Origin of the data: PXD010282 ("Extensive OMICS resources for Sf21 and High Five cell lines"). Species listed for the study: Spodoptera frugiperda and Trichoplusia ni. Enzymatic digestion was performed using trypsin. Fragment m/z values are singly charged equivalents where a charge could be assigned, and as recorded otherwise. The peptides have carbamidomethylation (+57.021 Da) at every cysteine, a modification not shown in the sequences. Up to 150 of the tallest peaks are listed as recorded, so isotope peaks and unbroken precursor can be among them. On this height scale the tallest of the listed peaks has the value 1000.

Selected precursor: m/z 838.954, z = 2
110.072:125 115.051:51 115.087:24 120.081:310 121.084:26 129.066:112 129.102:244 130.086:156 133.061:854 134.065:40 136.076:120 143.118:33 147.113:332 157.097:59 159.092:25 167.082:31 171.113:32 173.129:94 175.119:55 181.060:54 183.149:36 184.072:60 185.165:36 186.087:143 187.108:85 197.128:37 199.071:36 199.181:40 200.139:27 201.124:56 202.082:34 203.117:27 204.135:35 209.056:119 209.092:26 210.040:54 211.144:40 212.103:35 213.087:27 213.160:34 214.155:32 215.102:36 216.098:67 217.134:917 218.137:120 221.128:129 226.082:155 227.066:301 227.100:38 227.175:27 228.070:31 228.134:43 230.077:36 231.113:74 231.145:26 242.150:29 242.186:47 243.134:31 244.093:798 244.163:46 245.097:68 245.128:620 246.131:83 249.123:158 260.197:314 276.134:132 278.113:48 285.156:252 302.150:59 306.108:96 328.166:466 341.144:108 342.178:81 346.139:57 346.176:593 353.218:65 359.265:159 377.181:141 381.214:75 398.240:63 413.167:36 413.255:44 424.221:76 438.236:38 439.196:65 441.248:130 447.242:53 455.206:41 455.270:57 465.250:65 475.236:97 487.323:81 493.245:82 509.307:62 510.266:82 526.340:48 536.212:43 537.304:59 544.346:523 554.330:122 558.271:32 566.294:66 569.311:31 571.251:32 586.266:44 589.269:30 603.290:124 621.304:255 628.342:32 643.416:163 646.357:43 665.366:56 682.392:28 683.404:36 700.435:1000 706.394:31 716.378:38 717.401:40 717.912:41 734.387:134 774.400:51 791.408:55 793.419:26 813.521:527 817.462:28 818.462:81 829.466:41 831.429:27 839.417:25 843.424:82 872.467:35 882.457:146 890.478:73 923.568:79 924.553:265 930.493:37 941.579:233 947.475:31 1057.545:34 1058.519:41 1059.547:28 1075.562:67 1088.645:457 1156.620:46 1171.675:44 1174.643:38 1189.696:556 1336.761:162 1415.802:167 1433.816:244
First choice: DQPFTFQIGVGQVIK
Match confidence: high, 99%
Molecular formula: C78H121N19O22
Calculated mass: 1675.8934 Da
Explained intensity: 68%
Cleavages seen: 13 of 14
Order not fixed by the main ion series: D1-Q2
Fragment annotation: 700.435 = y7, 217.134 = internal PF-CO, 244.093 = b2, 245.128 = internal PF, 346.176 = internal PFT, 1189.696 = y11, 813.521 = y8, 544.346 = y5, 328.166 = internal PFT-H2O, 1088.645 = y10, 147.113 = y1, 260.197 = y2, 120.081 = Imm-F, 227.066 = b2-NH3, 924.553 = y9-NH3, 621.304 = internal PFTFQ, 285.156 = internal VGQ, 129.102 = y1-H2O, 1433.816 = y13, 941.579 = y9, 1415.802 = y13-H2O, 643.416 = y6, 1336.761 = y12, 359.265 = y3, 249.123 = internal FT, 130.086 = y1-NH3, 226.082 = b2-H2O, 186.087 = internal GQ, 377.181 = internal TFQ, 734.387 = internal PFTFQI, 276.134 = internal FQ, 221.128 = internal FT-CO, 218.137 = internal PF-CO 13C, 341.144 = b3, 246.131 = internal PF 13C, 493.245 = internal PFTF, 487.323 = y4, 342.178 = internal GVGQ, 231.113 = internal FT-H2O, 245.097 = b2 13C, 216.098 = a2, 398.240 = internal QIGV, 157.097 = internal GV, 242.186 = y2-H2O, 1171.675 = y11-H2O, 228.134 = internal QV, 185.165 = internal VI-CO, 683.404 = y7-NH3, 213.160 = internal VI, 143.118 = internal IG-CO, 171.113 = internal IG, 571.251 = b5-H2O, 214.155 = internal QI-CO, 228.070 = b2-NH3 13C, 242.150 = internal QI, 200.139 = internal QV-CO, 121.084 = Imm-F 13C